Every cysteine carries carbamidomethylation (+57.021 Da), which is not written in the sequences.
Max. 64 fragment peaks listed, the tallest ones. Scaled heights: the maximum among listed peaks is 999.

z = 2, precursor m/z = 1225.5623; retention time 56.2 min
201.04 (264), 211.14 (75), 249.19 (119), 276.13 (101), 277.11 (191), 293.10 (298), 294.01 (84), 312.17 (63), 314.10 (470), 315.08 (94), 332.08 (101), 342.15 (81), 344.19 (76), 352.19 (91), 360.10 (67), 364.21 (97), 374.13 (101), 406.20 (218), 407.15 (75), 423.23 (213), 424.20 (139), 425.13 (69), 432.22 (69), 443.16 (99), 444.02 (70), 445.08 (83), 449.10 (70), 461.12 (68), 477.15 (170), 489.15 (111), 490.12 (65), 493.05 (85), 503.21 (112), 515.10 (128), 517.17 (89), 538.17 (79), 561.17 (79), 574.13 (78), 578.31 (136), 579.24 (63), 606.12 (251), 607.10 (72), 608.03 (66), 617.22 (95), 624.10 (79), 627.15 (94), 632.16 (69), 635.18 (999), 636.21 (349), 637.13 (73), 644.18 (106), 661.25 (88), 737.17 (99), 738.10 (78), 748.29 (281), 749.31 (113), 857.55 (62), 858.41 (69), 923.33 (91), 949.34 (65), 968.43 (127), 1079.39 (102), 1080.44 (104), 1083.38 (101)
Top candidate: AELYEMPLYEENGYLPDFEK (99%)
Bonds covered: 11 of 19 | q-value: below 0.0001 | Source protein: Transaminase BacF (bacF, P39643) | Location: 140-159 | Species: Bacillus subtilis | Measured neutral mass: 2449.110 Da | Order not fixed by the main ion series: A1-E2, P7-N12, G13-Y14, E19-K20
Assigned peaks: {"201.04": "b2", "276.13": "y2", "314.10": "b3", "406.20": "y3-NH3", "407.15": "y3-NH3 M+1", "423.23": "y3", "449.10": "a4", "477.15": "b4", "538.17": "y4", "578.31": "a5", "606.12": "b5", "607.10": "b5 M+1", "617.22": "y5-H2O", "635.18": "y5", "636.21": "y5 M+1", "737.17": "b6", "748.29": "y6", "749.31": "y6 M+1", "857.55": "y14^2", "968.43": "y8"}

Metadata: The analysed material came from Bacillus subtilis subsp. subtilis NCIB 3610 = ATCC 6051 = DSM 10. Sample conditions: strain: NCIB 3610; material: pellicle biofilm cells; time: 32 h. Proteins were subjected to digestion with trypsin. Fragmentation method: HCD. Fragment m/z values are accurate only to about 0.5.